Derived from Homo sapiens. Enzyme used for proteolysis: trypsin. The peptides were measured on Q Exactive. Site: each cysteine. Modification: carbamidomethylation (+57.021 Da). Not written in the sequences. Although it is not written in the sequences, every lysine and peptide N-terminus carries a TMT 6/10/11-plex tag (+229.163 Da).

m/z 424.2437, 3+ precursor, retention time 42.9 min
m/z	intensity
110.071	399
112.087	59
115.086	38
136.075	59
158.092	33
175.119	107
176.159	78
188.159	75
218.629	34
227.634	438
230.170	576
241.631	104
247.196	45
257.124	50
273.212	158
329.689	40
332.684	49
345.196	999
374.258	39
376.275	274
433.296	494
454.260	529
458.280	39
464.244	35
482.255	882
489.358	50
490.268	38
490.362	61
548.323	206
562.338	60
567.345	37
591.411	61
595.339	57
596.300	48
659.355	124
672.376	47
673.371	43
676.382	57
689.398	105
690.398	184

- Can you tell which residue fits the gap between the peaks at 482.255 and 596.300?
  The match is asparagine (N): gap 114.045, residue mass 114.043.

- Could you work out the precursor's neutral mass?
  (m/z − 1.00728) × 3 = 1269.709 Da.

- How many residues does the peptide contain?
  The peptide is 7 residues long.

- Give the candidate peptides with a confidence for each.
  DHNIEGK
Confidence: very high, 99%

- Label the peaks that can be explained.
  376.275 = y1+, 433.296 = y2+, 562.338 = y3+, 345.196 = b1+, 482.255 = b2+, 241.631 = b2++, 596.300 = b3+, 464.244 = b2-H2O+, 454.260 = a2+, 110.071 = H immonium, 230.170 = cleaved tag

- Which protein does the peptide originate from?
  Phospholipase A-2-activating protein (PLAA, Q9Y263), residues 716 to 722.

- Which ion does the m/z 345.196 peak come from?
  The ion at m/z 345.196 is b1+, corresponding to the first residue (D), charge 1+.

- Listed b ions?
  b1, b2 and b3.